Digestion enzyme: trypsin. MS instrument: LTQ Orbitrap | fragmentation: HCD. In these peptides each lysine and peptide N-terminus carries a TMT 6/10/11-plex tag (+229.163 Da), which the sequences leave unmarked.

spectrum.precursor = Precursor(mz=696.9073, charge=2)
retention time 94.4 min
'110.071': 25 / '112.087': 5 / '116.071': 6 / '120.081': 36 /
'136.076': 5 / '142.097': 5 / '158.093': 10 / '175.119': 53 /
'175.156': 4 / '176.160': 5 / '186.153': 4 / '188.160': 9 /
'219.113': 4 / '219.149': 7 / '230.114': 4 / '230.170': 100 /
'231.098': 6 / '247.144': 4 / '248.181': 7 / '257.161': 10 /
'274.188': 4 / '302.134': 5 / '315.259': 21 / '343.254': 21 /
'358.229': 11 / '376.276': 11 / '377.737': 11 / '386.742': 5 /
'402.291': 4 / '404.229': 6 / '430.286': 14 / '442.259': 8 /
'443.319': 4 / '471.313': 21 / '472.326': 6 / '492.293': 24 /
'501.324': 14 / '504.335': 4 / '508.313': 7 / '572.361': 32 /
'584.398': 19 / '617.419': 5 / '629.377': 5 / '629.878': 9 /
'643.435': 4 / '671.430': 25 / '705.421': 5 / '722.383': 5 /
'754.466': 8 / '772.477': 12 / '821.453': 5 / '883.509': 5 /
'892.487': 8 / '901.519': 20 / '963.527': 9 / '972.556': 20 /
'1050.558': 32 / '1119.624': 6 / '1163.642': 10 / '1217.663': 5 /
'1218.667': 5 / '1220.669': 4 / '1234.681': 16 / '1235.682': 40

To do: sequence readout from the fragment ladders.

The precursor ion (m/z 696.9073, charge 2+) has a neutral mass of 1391.800 Da.

The y series is read from the C-terminus and starts from water plus a proton (19.018):
y1 175.119: +156.101 = R
y2 274.188: +99.069 = V
y4 492.293: +218.105 = a mass that would fit A + F
y6 722.383: +230.090 = a mass that would fit E + T, or M + V
y7 821.453: +99.070 = V
y8 892.487: +71.034 = A
y9 963.527: +71.040 = A
y10 1050.558: +87.031 = S
Taking the last y ion from MH+ leaves 342.25 = L/I with the terminal +229.16

b series, reading in from the N-terminus, initial value a proton (1.007):
b1 343.254: +342.247 = L/I with the terminal +229.16
b2 430.286: +87.032 = S
b3 501.324: +71.038 = A
b4 572.361: +71.037 = A
b5 671.430: +99.069 = V
b6 772.477: +101.047 = T
b7 901.519: +129.042 = E
b8 972.556: +71.037 = A
b9 1119.624: +147.068 = F
Gap from the last b ion to MH+ - H2O: 255.17 = a mass that would fit R + V

Calculated mass 1391.798 Da; matched peptide LSAAVTEAFVR. Caveat: nothing in these steps tells L from I.

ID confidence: high, 99%
Assignments: [(175.119, "y1"), (274.188, "y2"), (492.293, "y4"), (722.383, "y6"), (821.453, "y7"), (892.487, "y8"), (963.527, "y9"), (1050.558, "y10"), (343.254, "b1"), (430.286, "b2"), (501.324, "b3"), (572.361, "b4"), (671.430, "b5"), (772.477, "b6"), (901.519, "b7"), (972.556, "b8"), (1119.624, "b9"), (158.093, "y1-NH3"), (257.161, "y2-NH3"), (404.229, "y3-NH3"), (754.466, "b6-H2O"), (883.509, "b7-H2O"), (315.259, "a1"), (402.291, "a2"), (643.435, "a5"), (219.113, "internal-AF"), (219.149, "internal-FV-CO"), (230.114, "internal-SAA"), (231.098, "internal-TE"), (247.144, "internal-FV"), (302.134, "internal-TEA"), (112.087, "Imm-R-NH3"), (120.081, "Imm-F"), (230.170, "cleaved tag")]